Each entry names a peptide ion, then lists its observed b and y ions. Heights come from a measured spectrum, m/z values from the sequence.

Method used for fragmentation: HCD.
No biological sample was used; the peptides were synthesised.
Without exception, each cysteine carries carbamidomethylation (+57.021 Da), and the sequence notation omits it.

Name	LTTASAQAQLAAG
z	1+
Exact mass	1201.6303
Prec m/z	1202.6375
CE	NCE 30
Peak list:
{147.076, 190} y2
{545.293, 629} b6
{673.352, 579} b7
{744.389, 909} b8
{872.447, 999} b9
{985.531, 649} b10
{1056.568, 240} b11

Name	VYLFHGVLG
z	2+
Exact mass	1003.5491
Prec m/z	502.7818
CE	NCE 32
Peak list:
{189.123, 539} y2
{263.139, 649} b2
{359.190, 90} b6++
{376.223, 100} b3
{482.272, 629} y5
{629.341, 270} y6
{660.350, 60} b5
{717.372, 999} b6
{742.425, 719} y7
{816.440, 619} b7
{905.488, 450} y8

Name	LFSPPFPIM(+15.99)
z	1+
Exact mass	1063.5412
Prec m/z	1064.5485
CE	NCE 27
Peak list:
{166.053, 40} y1
{279.137, 20} y2
{376.190, 519} y3
{445.245, 10} b4
{523.258, 30} y4
{542.297, 30} b5
{620.311, 110} y5
{689.366, 150} b6
{717.364, 999} y6
{804.396, 140} y7
{899.503, 30} b8

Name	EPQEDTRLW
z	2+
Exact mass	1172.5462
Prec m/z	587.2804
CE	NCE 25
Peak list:
{205.097, 999} y1
{318.181, 260} y2
{474.233, 210} y7++
{474.282, 200} y3
{522.759, 180} y8++
{575.330, 360} y4
{690.357, 569} y5
{819.400, 470} y6
{947.458, 230} y7
{969.464, 280} b8

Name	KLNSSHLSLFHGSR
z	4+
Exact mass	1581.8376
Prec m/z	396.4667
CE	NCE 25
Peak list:
{175.119, 60} y1
{228.619, 470} y4++
{242.186, 20} b2
{262.151, 60} y2
{302.154, 180} y5++
{319.172, 999} y3
{334.180, 140} b6++
{351.858, 200} y9+++
{358.696, 130} y6++
{380.868, 60} y10+++
{390.722, 60} b7++
{402.212, 639} y7++
{409.879, 140} y11+++
{422.231, 50} b11+++
{434.238, 180} b8++
{441.239, 10} b12+++
{443.261, 30} b4
{447.893, 569} y12+++
{456.231, 490} y4
{458.754, 609} y8++
{485.588, 809} y13+++
{490.780, 120} b9++
{527.283, 240} y9++
{530.293, 60} b5
{564.314, 60} b10++
{570.799, 140} y10++
{603.300, 220} y5
{614.315, 260} y11++
{667.352, 100} b6
{671.337, 230} y12++
{716.384, 60} y6
{803.416, 160} y7
{867.468, 10} b8
{916.500, 50} y8
{980.552, 20} b9

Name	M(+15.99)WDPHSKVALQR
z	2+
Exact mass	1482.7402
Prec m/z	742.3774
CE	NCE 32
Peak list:
{175.119, 100} y1
{303.178, 30} y2
{334.122, 180} b2
{416.262, 20} y3
{449.149, 190} b3
{469.780, 190} y8++
{487.299, 130} y4
{518.307, 999} y9++
{575.820, 70} y10++
{586.367, 120} y5
{668.860, 30} y11++
{683.261, 20} b5
{714.462, 120} y6
{770.293, 20} b6
{801.494, 370} y7
{898.388, 10} b7
{938.553, 100} y8
{1035.606, 639} y9
{1150.633, 100} y10

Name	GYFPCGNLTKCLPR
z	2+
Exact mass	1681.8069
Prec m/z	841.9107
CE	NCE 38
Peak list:
{175.119, 250} y1
{221.092, 410} b2
{272.172, 420} y2
{385.256, 130} y3
{529.792, 60} y9++
{545.286, 360} y4
{609.808, 220} y10++
{658.334, 470} y11++
{673.381, 380} y5
{731.868, 90} y12++
{774.429, 509} y6
{887.513, 220} y7
{1001.556, 120} y8
{1058.578, 569} y9
{1218.608, 579} y10
{1315.661, 999} y11

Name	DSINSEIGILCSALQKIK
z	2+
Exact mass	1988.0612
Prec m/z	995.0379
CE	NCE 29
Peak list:
{147.113, 120} y1
{203.066, 50} b2
{260.197, 140} y2
{316.150, 90} b3
{388.292, 130} y3
{430.193, 150} b4
{516.350, 130} y4
{517.225, 140} b5
{615.866, 20} y11++
{629.434, 100} y5
{646.268, 310} b6
{672.408, 120} y12++
{700.472, 70} y6
{736.929, 90} y13++
{759.352, 110} b7
{780.445, 180} y14++
{787.504, 180} y7
{816.373, 180} b8
{837.466, 420} y15++
{894.008, 130} y16++
{929.457, 150} b9
{937.524, 190} y17++
{947.534, 410} y8
{1042.542, 50} b10
{1060.618, 649} y9
{1173.702, 160} y10
{1230.724, 999} y11
{1343.808, 330} y12
{1472.850, 50} y13
{1559.883, 20} y14

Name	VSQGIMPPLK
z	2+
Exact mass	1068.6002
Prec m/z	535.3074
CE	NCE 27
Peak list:
{147.113, 90} y1
{187.108, 150} b2
{260.197, 20} y2
{315.166, 30} b3
{357.250, 70} y3
{372.188, 100} b4
{442.257, 250} y8++
{454.302, 839} y4
{485.272, 60} b5
{485.773, 160} y9++
{585.343, 410} y5
{616.312, 50} b6
{698.427, 120} y6
{755.448, 999} y7
{883.507, 260} y8
{923.502, 10} b9
{970.539, 270} y9

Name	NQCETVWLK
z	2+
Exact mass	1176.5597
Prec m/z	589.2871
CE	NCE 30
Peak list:
{147.113, 350} y1
{243.109, 460} b2
{260.197, 360} y2
{403.139, 90} b3
{446.276, 529} y3
{468.236, 50} y7++
{532.182, 20} b4
{532.266, 40} y8++
{545.345, 150} y4
{633.230, 10} b5
{646.392, 300} y5
{732.298, 30} b6
{775.435, 380} y6
{935.466, 999} y7

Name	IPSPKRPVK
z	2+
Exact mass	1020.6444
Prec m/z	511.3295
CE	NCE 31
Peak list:
{147.113, 130} y1
{211.144, 110} b2
{298.176, 70} b3
{362.745, 120} y6++
{406.261, 190} y7++
{438.277, 40} b8++
{454.787, 999} y8++
{724.483, 220} y6
{811.515, 240} y7

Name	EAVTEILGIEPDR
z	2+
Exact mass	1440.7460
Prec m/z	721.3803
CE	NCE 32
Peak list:
{175.119, 130} y1
{201.087, 280} b2
{300.155, 100} b3
{387.199, 290} y3
{401.203, 70} b4
{516.241, 270} y4
{530.246, 120} b5
{629.325, 140} y5
{643.330, 90} b6
{686.347, 999} y6
{756.414, 20} b7
{799.431, 729} y7
{813.435, 20} b8
{912.515, 360} y8
{1041.557, 210} y9
{1142.605, 370} y10
{1241.674, 50} y11

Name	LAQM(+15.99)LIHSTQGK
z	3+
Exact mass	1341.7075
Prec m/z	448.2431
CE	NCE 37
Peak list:
{147.113, 260} y1
{185.128, 260} b2
{204.134, 549} y2
{313.187, 50} b3
{329.169, 270} y6++
{332.193, 140} y3
{385.711, 120} y7++
{433.241, 360} y4
{442.253, 90} y8++
{460.222, 160} b4
{515.771, 100} y9++
{520.273, 759} y5
{573.307, 40} b5
{615.319, 30} y11++
{657.331, 999} y6
{770.416, 330} y7
{883.500, 210} y8
{1030.535, 80} y9